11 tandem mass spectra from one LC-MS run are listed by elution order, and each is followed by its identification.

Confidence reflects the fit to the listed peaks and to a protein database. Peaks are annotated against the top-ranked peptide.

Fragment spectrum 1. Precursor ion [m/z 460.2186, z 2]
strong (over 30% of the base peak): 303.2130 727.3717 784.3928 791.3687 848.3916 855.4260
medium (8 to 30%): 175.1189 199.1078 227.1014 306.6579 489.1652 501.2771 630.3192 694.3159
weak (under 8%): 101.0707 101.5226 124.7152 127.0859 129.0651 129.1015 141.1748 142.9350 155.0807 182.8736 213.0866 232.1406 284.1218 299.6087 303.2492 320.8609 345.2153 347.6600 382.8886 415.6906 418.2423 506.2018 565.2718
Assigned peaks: y1 at 175.1189, y2 at 303.2130, y3 at 418.2423, y4 at 565.2718, y5 at 694.3159, y5^2 at 347.6600, y6 at 791.3687, y7 at 848.3916, b2 at 129.0651, y4-CH4SO at 501.2771, y5-CH4SO at 630.3192, y6-CH4SO at 727.3717, y7-CH4SO at 784.3928, y7-H2O^2 at 415.6906, a2 at 101.0707, int GP-CO at 127.0859, int GP at 155.0807, int PE-CO at 199.1078, int PE at 227.1014, int GPE at 284.1218, int PEM(+15.99)D at 489.1652
Putative IDs:
- AGPEM(+15.99)DKR - firm
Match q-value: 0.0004

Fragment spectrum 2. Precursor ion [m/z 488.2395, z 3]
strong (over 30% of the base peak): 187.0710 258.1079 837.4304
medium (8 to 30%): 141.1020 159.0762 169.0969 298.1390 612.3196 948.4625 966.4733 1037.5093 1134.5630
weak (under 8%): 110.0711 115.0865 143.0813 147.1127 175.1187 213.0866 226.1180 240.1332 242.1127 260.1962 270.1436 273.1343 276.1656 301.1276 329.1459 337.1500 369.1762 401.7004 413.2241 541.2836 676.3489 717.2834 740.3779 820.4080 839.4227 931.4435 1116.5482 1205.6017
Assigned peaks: y1 at 175.1187, y2 at 276.1656, y3 at 413.2241, y4 at 541.2836, y5 at 612.3196, y6 at 740.3779, y7 at 837.4304, y8 at 966.4733, y9 at 1037.5093, y10 at 1134.5630, y11 at 1205.6017, b2 at 187.0710, b3 at 258.1079, b4 at 329.1459, y7-NH3 at 820.4080, y8-H2O at 948.4625, y10-H2O at 1116.5482, a2 at 159.0762, int AA-CO at 115.0865, int AP-CO at 141.1020, int AA at 143.0813, int AP at 169.0969, int PQ at 226.1180, int AAP at 240.1332, int PAE at 298.1390, int APAE at 369.1762, imm(H) at 110.0711
Putative IDs:
- DAAAPAEPQAQHTR - firm
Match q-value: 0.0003

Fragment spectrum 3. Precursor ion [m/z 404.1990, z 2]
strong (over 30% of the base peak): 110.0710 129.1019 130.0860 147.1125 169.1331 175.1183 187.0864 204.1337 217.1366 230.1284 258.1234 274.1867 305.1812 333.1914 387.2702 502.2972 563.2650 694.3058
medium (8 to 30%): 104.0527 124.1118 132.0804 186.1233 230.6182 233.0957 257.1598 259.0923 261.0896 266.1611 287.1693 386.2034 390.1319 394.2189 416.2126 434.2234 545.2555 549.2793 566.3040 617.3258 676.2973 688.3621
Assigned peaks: y1 at 147.1125, y2 at 204.1337, y3 at 305.1812, y4 at 434.2234, y5 at 563.2650, y6 at 694.3058, y1-H2O at 129.1019, y1-NH3 at 130.0860, y2-H2O at 186.1233, y3-H2O at 287.1693, y4-H2O at 416.2126, y5-H2O at 545.2555, y6-H2O at 676.2973, a2 at 217.1366, int ME-CO at 233.0957, int EE at 259.0923, int ME at 261.0896, int MEE at 390.1319, imm(M) at 104.0527
Putative IDs:
- IMEETGK - firm
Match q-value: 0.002

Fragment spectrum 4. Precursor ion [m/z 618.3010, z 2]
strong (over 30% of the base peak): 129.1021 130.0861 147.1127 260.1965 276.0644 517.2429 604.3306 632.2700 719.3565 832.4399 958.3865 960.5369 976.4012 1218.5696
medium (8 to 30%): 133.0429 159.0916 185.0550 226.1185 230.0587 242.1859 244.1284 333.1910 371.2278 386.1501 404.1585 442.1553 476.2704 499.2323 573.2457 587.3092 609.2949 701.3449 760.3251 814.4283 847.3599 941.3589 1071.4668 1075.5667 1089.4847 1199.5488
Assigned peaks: y1 at 147.1127, y2 at 260.1965, y4 at 476.2704, y5 at 604.3306, y6 at 719.3565, y7 at 832.4399, y8 at 960.5369, y9 at 1075.5667, b2 at 276.0644, b3 at 404.1585, b4 at 517.2429, b5 at 632.2700, b6 at 760.3251, b7 at 847.3599, b8 at 976.4012, b9 at 1089.4847, y1-H2O at 129.1021, y1-NH3 at 130.0861, y2-H2O at 242.1859, y3-H2O at 371.2278, y6-H2O at 701.3449, y7-H2O at 814.4283, b3-H2O at 386.1501, b4-H2O at 499.2323, b8-H2O at 958.3865, b9-H2O at 1071.4668, a1 at 133.0429, p-H2O^2 at 609.2949, int DK at 244.1284
Putative IDs:
- C(+57.02)DKLDQSEIK - firm
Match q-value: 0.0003

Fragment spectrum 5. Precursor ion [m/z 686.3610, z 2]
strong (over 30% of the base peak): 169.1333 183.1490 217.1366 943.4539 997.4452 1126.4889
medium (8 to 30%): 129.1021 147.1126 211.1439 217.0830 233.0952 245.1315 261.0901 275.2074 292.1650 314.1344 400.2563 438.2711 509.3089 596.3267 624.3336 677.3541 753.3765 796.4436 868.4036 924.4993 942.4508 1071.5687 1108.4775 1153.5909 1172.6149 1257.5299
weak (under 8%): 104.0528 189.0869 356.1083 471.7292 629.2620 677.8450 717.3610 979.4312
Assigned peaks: y5 at 596.3267, y7 at 796.4436, y8 at 924.4993, y9 at 1071.5687, y10 at 1172.6149, p-H2O^2 at 677.3541, p-NH3^2 at 677.8450
Putative IDs:
- QATFQSLHNGLR - good
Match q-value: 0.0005

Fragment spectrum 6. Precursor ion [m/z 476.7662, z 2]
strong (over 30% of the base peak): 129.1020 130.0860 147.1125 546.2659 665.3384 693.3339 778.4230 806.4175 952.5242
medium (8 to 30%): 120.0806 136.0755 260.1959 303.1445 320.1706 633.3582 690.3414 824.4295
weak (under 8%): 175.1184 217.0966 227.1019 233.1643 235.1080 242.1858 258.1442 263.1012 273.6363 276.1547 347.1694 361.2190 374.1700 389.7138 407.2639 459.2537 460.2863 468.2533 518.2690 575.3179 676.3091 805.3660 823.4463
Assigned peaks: y1 at 147.1125, y2 at 260.1959, y3 at 407.2639, y5 at 633.3582, b2 at 320.1706, b4 at 546.2659, b4^2 at 273.6363, b5 at 693.3339, b5^2 at 347.1694, b6 at 806.4175, y1-H2O at 129.1020, y1-NH3 at 130.0860, y2-H2O at 242.1858, b2-NH3 at 303.1445, b5-NH3 at 676.3091, a4 at 518.2690, a5 at 665.3384, a6 at 778.4230, p-NH3^2 at 468.2533, p at 952.5242, int PE at 227.1019, int PEF at 374.1700, imm(F) at 120.0806, imm(Y) at 136.0755
Putative IDs:
- YRPEFLK - firm
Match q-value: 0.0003

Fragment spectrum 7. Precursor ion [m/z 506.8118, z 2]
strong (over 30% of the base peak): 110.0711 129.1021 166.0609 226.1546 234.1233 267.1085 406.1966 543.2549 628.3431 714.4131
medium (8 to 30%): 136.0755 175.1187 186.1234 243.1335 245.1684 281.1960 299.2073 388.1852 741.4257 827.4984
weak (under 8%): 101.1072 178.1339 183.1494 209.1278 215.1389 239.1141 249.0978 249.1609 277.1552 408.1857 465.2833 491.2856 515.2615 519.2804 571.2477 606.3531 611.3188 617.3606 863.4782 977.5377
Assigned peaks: y1 at 175.1187, y5 at 617.3606, y6 at 714.4131, y7 at 827.4984, b2 at 186.1234, b3 at 299.2073, b3-H2O at 281.1960, imm(K) at 101.1072
Putative IDs:
- GKIPTLIDR - firm
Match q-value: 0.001

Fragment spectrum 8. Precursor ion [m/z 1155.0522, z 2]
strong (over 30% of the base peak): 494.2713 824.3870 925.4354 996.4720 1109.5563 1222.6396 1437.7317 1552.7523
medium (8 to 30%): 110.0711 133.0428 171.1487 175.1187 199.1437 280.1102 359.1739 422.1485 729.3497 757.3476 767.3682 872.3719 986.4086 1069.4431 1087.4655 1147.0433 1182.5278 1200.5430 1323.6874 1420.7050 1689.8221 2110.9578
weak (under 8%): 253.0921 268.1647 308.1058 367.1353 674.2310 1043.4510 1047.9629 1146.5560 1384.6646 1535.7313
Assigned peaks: y1 at 175.1187, y4 at 494.2713, y7 at 767.3682, y8 at 824.3870, y9 at 925.4354, y10 at 996.4720, y11 at 1109.5563, y12 at 1222.6396, y13 at 1323.6874, y14 at 1437.7317, y15 at 1552.7523, y16 at 1689.8221, y19 at 2110.9578, b2 at 199.1437, b3 at 359.1739, b6 at 757.3476, b7 at 872.3719, b8 at 986.4086, b9 at 1087.4655, b10 at 1200.5430, b12 at 1384.6646, y14-NH3 at 1420.7050, y15-NH3 at 1535.7313, b9-H2O at 1069.4431, b10-H2O at 1182.5278, a2 at 171.1487, a6 at 729.3497, int HD at 253.0921, int C(+57.02)F-CO at 280.1102, int C(+57.02)F at 308.1058, int NHD at 367.1353, int C(+57.02)FN at 422.1485, imm(H) at 110.0711, imm(C(cam)) at 133.0428
Putative IDs:
- VVC(+57.02)FNHDNTLLATGGTDGYVR - firm
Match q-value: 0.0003

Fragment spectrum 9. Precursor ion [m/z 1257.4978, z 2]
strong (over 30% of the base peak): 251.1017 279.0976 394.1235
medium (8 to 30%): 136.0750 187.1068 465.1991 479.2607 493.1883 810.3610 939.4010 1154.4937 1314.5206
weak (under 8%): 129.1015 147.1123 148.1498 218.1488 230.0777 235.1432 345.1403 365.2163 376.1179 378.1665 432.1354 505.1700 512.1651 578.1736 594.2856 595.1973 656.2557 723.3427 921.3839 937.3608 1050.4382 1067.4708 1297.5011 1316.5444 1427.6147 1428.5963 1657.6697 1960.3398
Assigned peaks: y1 at 147.1123, y2 at 218.1488, y3 at 365.2163, y4 at 479.2607, y5 at 594.2856, y7 at 810.3610, y8 at 939.4010, y9 at 1067.4708, y10 at 1154.4937, y11 at 1314.5206, y12 at 1427.6147, b2 at 279.0976, b3 at 394.1235, b4 at 493.1883, b5 at 656.2557, y1-H2O at 129.1015, y8-H2O at 921.3839, y9-NH3 at 1050.4382, y11-NH3 at 1297.5011, b3-H2O at 376.1179, a2 at 251.1017, a4 at 465.1991, int DN at 230.0777, int SQE at 345.1403, int YDV at 378.1665, int SDND at 432.1354, int C(+57.02)SQE at 505.1700, imm(Y) at 136.0750
Putative IDs:
- DYDVYSDNDIC(+57.02)SQESEDNFAK - firm
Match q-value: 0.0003

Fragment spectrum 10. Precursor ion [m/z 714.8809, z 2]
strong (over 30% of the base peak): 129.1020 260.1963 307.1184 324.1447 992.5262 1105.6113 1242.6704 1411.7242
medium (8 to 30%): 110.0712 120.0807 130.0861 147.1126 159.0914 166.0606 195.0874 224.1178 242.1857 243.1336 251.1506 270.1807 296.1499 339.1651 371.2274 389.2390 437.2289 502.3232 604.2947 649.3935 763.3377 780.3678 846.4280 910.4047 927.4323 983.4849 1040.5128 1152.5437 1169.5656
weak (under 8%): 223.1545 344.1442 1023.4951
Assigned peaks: y1 at 147.1126, y2 at 260.1963, y3 at 389.2390, y4 at 502.3232, y5 at 649.3935, y8 at 992.5262, y9 at 1105.6113, y10 at 1242.6704, b2 at 324.1447, b3 at 437.2289, b6 at 780.3678, b7 at 927.4323, b8 at 1040.5128, b9 at 1169.5656, y1-H2O at 129.1020, y1-NH3 at 130.0861, y2-H2O at 242.1857, y3-H2O at 371.2274, a2 at 296.1499, int HL-CO at 223.1545, int LE at 243.1336, int HL at 251.1506, int DEV at 344.1442, imm(H) at 110.0712, imm(F) at 120.0807, imm(W) at 159.0914
Putative IDs:
- WHLDEVFLELK - firm
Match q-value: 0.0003

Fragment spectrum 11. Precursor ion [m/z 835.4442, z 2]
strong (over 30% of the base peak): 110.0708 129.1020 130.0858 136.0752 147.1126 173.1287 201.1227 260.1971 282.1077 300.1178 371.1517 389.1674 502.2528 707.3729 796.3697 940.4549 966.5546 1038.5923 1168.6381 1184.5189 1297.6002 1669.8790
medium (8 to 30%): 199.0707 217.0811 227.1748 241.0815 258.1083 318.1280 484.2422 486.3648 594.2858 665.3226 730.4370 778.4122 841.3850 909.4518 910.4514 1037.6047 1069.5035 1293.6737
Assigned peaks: y1 at 147.1126, y2 at 260.1971, y4 at 486.3648, y6 at 730.4370, y8 at 966.5546, y9 at 1037.6047, y10 at 1168.6381, b2 at 217.0811, b3 at 318.1280, b4 at 389.1674, b5 at 502.2528, b8 at 841.3850, b9 at 940.4549, b10 at 1069.5035, b11 at 1184.5189, b12 at 1297.6002, y1-H2O at 129.1020, y1-NH3 at 130.0858, b2-H2O at 199.0707, b3-H2O at 300.1178, b4-H2O at 371.1517, b5-H2O at 484.2422, p at 1669.8790, int LI at 227.1748, imm(H) at 110.0708
Putative IDs:
- DTTALMAHVEDLIIK - firm
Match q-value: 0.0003

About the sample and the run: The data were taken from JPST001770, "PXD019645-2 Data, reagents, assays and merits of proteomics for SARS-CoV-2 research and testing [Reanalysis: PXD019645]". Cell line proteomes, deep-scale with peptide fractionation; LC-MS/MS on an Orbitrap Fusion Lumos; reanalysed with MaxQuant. Proteolytic enzyme: trypsin. The measurements were made on Orbitrap Fusion Lumos.